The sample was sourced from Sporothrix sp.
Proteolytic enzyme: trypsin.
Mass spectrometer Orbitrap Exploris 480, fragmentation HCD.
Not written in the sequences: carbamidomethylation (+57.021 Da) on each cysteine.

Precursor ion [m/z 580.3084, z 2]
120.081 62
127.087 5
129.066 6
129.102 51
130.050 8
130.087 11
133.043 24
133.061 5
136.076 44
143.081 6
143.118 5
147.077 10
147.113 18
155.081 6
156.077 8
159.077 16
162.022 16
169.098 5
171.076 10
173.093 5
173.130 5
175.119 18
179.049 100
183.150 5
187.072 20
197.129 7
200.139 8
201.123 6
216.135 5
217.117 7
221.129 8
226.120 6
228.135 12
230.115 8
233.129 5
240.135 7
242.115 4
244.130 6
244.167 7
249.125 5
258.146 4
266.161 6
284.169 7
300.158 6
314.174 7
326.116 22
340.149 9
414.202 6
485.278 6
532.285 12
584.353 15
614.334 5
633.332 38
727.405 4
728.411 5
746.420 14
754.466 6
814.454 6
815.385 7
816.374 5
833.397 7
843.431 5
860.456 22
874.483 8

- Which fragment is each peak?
  - y1, 175.119
- y5, 532.285
- y6, 633.332
- y7, 746.420
- y8, 860.456
- b2, 187.072
- b3, 300.158
- b4, 414.202
- y7-18, 728.411
- y8-17, 843.431
- a2, 159.077

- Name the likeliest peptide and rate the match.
  DALNITAQSAR [firm]

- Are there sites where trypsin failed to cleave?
  None were missed.